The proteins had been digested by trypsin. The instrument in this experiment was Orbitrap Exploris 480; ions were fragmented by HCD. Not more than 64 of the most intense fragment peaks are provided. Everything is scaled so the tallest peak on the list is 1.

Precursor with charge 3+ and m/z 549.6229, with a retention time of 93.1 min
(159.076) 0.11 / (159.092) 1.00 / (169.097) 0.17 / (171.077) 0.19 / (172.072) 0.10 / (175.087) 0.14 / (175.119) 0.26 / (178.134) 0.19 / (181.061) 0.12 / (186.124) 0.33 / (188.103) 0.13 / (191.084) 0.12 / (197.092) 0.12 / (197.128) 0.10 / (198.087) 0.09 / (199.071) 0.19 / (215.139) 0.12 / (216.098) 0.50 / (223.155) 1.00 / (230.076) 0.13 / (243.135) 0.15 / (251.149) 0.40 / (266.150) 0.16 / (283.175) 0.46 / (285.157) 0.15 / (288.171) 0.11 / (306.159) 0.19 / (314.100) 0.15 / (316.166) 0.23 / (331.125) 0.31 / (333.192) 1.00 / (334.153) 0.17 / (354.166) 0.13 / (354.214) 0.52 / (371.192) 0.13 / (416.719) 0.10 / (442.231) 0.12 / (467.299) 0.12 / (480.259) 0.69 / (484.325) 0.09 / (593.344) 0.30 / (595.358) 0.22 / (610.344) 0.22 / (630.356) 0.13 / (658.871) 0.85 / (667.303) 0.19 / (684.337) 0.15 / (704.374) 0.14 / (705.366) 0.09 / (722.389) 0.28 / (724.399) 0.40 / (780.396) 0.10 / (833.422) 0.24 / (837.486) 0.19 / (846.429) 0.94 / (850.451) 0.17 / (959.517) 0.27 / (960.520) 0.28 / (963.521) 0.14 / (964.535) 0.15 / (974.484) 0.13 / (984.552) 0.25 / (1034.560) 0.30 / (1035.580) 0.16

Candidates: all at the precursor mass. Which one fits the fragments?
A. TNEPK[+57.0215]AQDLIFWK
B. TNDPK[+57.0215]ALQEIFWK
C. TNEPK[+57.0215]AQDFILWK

B, sequence TNDPK[+57.0215]ALQEIFWK. How many b and y ions does each candidate match? 4 for A, 12 for B and 2 for C.

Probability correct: 90%
Peak labels: {"y2+": 333.192, "y3+": 480.259, "y4+": 593.344, "y5+": 722.389, "y6+": 850.451, "y7+": 963.521, "y8+": 1034.560, "y9++": 610.344, "y10++": 658.871, "b2+": 216.098, "b3+": 331.125, "b6+": 684.337, "y2-NH3+": 316.166, "y5-H2O+": 704.374, "y5-NH3+": 705.366, "y6-NH3+": 833.422, "y6-H2O++": 416.719, "b2-H2O+": 198.087, "b2-NH3+": 199.071, "b3-NH3+": 314.100, "b6-NH3+": 667.303, "b6-NH3++": 334.153, "a2+": 188.103, "int. EI-CO": 215.139, "int. ND": 230.076, "int. EI": 243.135, "int. PK[+57.0215]": 283.175, "int. PK[+57.0215]A": 354.214, "int. LQE": 371.192, "int. ALQE": 442.231, "int. PK[+57.0215]AL": 467.299, "int. PK[+57.0215]ALQ": 595.358, "int. PK[+57.0215]ALQE": 724.399, "immonium W": 159.092}